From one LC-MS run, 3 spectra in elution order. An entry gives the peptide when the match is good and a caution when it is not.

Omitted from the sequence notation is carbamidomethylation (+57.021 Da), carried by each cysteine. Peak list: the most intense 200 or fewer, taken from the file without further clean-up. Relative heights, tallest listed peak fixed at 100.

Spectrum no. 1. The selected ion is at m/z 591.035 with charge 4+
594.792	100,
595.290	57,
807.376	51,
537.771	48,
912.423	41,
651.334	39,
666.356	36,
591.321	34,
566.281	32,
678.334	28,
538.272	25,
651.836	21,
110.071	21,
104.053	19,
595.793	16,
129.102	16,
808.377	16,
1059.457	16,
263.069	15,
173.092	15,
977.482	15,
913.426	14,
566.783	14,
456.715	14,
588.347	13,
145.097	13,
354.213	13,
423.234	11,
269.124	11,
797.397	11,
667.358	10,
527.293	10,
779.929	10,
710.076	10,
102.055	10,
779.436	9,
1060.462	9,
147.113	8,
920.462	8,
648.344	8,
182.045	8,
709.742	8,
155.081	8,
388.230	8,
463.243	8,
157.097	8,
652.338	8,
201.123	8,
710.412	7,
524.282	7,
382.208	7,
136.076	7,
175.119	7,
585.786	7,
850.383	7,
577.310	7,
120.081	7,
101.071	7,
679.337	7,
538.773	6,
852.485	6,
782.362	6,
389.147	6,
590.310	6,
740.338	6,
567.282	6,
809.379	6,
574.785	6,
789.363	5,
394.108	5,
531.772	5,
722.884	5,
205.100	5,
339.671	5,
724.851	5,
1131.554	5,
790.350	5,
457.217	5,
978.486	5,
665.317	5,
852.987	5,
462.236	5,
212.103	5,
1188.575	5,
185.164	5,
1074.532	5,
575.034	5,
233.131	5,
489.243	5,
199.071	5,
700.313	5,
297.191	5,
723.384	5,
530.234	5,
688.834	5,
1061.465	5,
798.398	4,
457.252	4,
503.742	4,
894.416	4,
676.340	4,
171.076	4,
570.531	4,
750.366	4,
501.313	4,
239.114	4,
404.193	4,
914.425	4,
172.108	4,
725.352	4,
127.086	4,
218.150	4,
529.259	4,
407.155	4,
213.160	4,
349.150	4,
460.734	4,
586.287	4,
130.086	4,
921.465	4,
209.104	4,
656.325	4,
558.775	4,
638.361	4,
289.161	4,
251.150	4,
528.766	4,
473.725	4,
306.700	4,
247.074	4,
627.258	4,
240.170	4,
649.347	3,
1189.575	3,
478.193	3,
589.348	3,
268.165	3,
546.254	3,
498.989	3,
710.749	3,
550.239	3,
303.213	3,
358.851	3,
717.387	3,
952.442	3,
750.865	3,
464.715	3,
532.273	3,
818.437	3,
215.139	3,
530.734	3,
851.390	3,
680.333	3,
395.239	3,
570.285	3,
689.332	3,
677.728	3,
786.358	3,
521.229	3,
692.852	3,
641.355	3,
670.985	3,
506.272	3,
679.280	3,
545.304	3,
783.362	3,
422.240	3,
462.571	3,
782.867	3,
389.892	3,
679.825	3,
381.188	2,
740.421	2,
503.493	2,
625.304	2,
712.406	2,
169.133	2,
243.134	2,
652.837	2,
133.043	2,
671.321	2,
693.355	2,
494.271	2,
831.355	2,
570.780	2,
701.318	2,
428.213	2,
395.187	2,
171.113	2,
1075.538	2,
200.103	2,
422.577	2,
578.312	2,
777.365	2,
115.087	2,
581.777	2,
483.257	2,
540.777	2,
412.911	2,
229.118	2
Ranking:
  TAIHTAAMDM[+15.9949]LGGPGIESQCRK with an M+1 precursor (0.99)
Peak identities: 101.071 is immonium Q | 102.055 is immonium E | 104.053 is immonium M | 110.071 is immonium H | 129.102 is y1-H2O | 130.086 is y1-NH3 | 133.043 is immonium C(cam) | 145.097 is a2 | 147.113 is y1 | 155.081 is b2-H2O | 171.113 is int(LG) | 173.092 is b2 | 212.103 is int(GGP) | 215.139 is int(IE-CO) | 239.114 is int(HT) | 243.134 is int(IE) | 247.074 is int(MD) | 251.150 is int(IH) | 263.069 is int(DM[+15.9949]) | 268.165 is b3-H2O | 269.124 is int(GGPG) | 289.161 is b6-H2O²⁺ | 303.213 is y2 | 339.671 is y5²⁺ | 358.851 is y9³⁺ | 381.188 is int(HTAA) | 389.147 is int(AAMD) | 394.108 is int(MDM[+15.9949]) | 395.187 is y6-H2O²⁺ | 395.239 is a4 | 404.193 is y6²⁺ | 423.234 is b4 | 456.715 is b9²⁺ | 457.217 is b9²⁺+i | 460.734 is y7²⁺ | 463.243 is y3 | 489.243 is y8²⁺ | 506.272 is b5-H2O | 521.229 is b10-H2O²⁺ | 524.282 is b5 | 528.766 is y9-H2O²⁺ | 529.259 is y9-NH3²⁺ | 530.234 is b10²⁺ | 530.734 is b10²⁺+i | 537.771 is y9²⁺ | 538.272 is y9²⁺+i | 538.773 is y9²⁺+2i | 566.281 is y10²⁺ | 566.783 is y10²⁺+i | 567.282 is y10²⁺+2i | 574.785 is prec-CH4SO⁴⁺ | 575.034 is prec-CH4SO⁴⁺+i | 577.310 is b6-H2O | 578.312 is b6-H2O+i | 585.786 is y11-H2O²⁺ | 586.287 is y11-H2O²⁺+i | 594.792 is y11²⁺ | 595.290 is y11²⁺+i | 595.793 is y11²⁺+2i | 638.361 is a7 | 648.344 is b7-H2O | 649.347 is b7-H2O+i | 651.334 is y12²⁺ | 651.836 is y12²⁺+i | 652.338 is y12²⁺+2i | 652.837 is y12²⁺+3i | 666.356 is b7 | 667.358 is b7+i | 678.334 is y5 | 679.337 is y5+i | 692.852 is y13-CH4SO²⁺ | 693.355 is y13-CH4SO²⁺+i | 724.851 is y13²⁺ | 725.352 is y13²⁺+i | 750.366 is y14-CH4SO²⁺ | 750.865 is y14-CH4SO²⁺+i | 782.362 is y14²⁺ | 782.867 is y14²⁺+i | 783.362 is y14²⁺+2i | 789.363 is y6-H2O | 790.350 is y6-NH3 | 797.397 is b8 | 798.398 is b8+i | 807.376 is y6 | 808.377 is y6+i | 809.379 is y6+2i | 894.416 is b9-H2O | 912.423 is b9 | 913.426 is b9+i | 914.425 is b9+2i | 920.462 is y7 | 921.465 is y7+i | 977.482 is y8 | 978.486 is y8+i | 1059.457 is b10 | 1060.462 is b10+i | 1061.465 is b10+2i | 1074.532 is y9 | 1075.538 is y9+i | 1131.554 is y10 | 1188.575 is y11 | 1189.575 is y11+i

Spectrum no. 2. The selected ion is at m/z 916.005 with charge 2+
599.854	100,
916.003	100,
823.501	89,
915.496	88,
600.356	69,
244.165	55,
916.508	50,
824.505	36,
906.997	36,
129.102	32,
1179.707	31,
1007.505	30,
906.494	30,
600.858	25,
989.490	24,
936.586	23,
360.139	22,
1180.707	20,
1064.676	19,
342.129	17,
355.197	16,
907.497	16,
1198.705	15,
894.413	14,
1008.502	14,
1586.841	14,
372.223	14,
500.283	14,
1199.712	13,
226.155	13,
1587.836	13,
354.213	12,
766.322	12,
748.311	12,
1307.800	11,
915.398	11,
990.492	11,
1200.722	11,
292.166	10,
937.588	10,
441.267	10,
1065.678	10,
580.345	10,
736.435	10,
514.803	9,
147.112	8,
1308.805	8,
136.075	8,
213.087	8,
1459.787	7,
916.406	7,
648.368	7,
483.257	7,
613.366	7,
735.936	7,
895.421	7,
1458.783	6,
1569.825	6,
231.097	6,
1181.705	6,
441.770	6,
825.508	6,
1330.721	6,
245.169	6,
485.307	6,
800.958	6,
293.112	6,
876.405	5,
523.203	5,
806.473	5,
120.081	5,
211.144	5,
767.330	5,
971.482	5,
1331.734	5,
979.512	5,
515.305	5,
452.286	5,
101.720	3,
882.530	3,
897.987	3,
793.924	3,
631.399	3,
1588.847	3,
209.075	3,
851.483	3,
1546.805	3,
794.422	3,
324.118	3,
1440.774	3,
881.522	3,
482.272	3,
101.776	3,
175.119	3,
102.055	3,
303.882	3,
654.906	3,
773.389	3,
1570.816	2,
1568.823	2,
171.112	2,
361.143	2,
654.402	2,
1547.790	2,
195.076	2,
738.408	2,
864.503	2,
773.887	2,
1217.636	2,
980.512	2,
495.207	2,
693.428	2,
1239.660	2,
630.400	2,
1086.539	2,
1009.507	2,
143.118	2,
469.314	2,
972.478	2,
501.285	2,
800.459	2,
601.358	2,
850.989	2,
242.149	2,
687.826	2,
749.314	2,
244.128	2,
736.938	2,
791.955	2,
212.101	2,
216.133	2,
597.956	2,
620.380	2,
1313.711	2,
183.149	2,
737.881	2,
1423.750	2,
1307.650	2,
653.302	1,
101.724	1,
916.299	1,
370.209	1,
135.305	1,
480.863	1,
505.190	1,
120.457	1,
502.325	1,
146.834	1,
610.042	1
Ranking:
  ETEYKDKIPLLQQPK with an M+1 precursor (0.99)
Peak identities: 102.055 is a1 | 129.102 is y1-H2O | 136.075 is immonium Y | 147.112 is y1 | 183.149 is int(IP-CO) | 211.144 is int(IP) | 213.087 is b2-H2O | 216.133 is int(KD-CO) | 226.155 is y2-H2O | 231.097 is b2 | 242.149 is int(LQ) | 244.128 is int(KD) | 244.165 is y2 | 245.169 is y2+i | 292.166 is int(YK) | 293.112 is int(EY) | 342.129 is b3-H2O | 354.213 is y3-H2O | 355.197 is y3-NH3 | 360.139 is b3 | 361.143 is b3+i | 370.209 is int(LQQ) | 372.223 is y3 | 452.286 is int(PLLQ) | 482.272 is y4-H2O | 483.257 is y4-NH3 | 485.307 is int(KDKI) | 495.207 is a4 | 500.283 is y4 | 501.285 is y4+i | 505.190 is b4-H2O | 523.203 is b4 | 580.345 is int(PLLQQ) | 613.366 is y5 | 654.402 is y11²⁺ | 654.906 is y11²⁺+i | 735.936 is y12²⁺ | 736.435 is y12²⁺+i | 736.938 is y12²⁺+2i | 748.311 is b6-H2O | 749.314 is b6-H2O+i | 766.322 is b6 | 767.330 is b6+i | 793.924 is b13²⁺ | 794.422 is b13²⁺+i | 800.459 is y13²⁺ | 800.958 is y13²⁺+i | 806.473 is y7-NH3 | 823.501 is y7 | 824.505 is y7+i | 825.508 is y7+2i | 850.989 is y14²⁺ | 876.405 is b7-H2O | 894.413 is b7 | 895.421 is b7+i | 906.494 is prec-H2O²⁺ | 906.997 is prec-H2O²⁺+i | 907.497 is prec-H2O²⁺+2i | 936.586 is y8 | 937.588 is y8+i | 979.512 is a8 | 980.512 is a8+i | 989.490 is b8-H2O | 990.492 is b8-H2O+i | 1007.505 is b8 | 1008.502 is b8+i | 1009.507 is b8+2i | 1064.676 is y9 | 1065.678 is y9+i | 1086.539 is b9-H2O | 1179.707 is y10 | 1180.707 is y10+i | 1181.705 is y10+2i | 1217.636 is b10 | 1307.800 is y11 | 1308.805 is y11+i | 1330.721 is b11 | 1331.734 is b11+i | 1440.774 is b12-H2O | 1458.783 is b12 | 1459.787 is b12+i | 1568.823 is b13-H2O | 1569.825 is b13-NH3 | 1570.816 is b13-NH3+i | 1586.841 is b13 | 1587.836 is b13+i | 1588.847 is b13+2i

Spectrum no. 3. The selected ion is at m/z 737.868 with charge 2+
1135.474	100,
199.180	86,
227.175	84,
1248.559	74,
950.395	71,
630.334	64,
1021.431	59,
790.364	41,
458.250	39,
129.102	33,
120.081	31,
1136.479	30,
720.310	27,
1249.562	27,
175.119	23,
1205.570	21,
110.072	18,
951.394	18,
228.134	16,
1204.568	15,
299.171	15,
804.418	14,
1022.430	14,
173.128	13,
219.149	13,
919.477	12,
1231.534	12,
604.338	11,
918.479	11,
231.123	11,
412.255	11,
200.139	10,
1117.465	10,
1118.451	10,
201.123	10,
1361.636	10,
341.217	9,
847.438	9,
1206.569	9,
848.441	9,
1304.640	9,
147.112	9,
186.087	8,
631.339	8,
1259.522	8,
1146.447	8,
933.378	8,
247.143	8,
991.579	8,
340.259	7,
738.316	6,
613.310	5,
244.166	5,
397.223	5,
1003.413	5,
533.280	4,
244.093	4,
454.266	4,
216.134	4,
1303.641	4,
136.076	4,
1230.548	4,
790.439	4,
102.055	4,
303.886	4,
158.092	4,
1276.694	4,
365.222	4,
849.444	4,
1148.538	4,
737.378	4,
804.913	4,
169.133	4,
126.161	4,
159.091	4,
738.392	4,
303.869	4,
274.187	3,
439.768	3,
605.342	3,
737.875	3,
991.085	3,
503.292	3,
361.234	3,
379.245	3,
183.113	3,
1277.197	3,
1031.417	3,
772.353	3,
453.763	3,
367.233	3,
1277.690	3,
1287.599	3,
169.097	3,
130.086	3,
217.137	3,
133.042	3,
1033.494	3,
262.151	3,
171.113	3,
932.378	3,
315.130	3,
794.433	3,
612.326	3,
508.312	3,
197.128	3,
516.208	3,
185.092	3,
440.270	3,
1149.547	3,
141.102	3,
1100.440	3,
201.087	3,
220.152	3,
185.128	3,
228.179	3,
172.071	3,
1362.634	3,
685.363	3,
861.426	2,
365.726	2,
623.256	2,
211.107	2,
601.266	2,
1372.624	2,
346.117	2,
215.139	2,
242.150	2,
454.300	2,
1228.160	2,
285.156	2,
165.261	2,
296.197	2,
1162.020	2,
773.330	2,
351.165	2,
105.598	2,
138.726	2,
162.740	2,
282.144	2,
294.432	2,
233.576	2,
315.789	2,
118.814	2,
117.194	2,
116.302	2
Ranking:
  ILLNACCPGW[+15.9949]VR (0.65)
  ILLNACCP[+15.9949]GWVR (0.05)
  another sequence or form (0.30)
These differ only in where the modification sits.
Peak identities under the best match: 133.042 is immonium C(cam) | 158.092 is y1-NH3 | 159.091 is immonium W | 175.119 is y1 | 186.087 is int(NA) | 199.180 is a2 | 200.139 is int(LN-CO) | 227.175 is b2 | 228.134 is int(LN) | 228.179 is b2+i | 274.187 is y2 | 299.171 is int(LNA) | 340.259 is b3 | 341.217 is int(LLN) | 346.117 is int(NAC) | 412.255 is int(LLNA) | 454.300 is b4 | 458.250 is y3-H2O | 508.312 is b5-NH3 | 533.280 is y4 | 613.310 is y5-NH3 | 630.334 is y5 | 631.339 is y5+i | 685.363 is b6 | 790.364 is y6 | 950.395 is y7 | 951.394 is y7+i | 1021.431 is y8 | 1022.430 is y8+i | 1118.451 is y9-NH3 | 1135.474 is y9 | 1136.479 is y9+i | 1231.534 is y10-NH3 | 1248.559 is y10 | 1249.562 is y10+i | 1361.636 is y11 | 1362.634 is y11+i

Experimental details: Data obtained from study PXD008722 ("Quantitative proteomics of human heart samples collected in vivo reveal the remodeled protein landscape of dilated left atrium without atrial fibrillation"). Source species: Homo sapiens. Sample details: material: right atrium biopsy; clinical group: mitral valve regurgitation; fraction: 6. Cleaved with trypsin. The mass spectrometer used was Q Exactive, with HCD as the fragmentation method.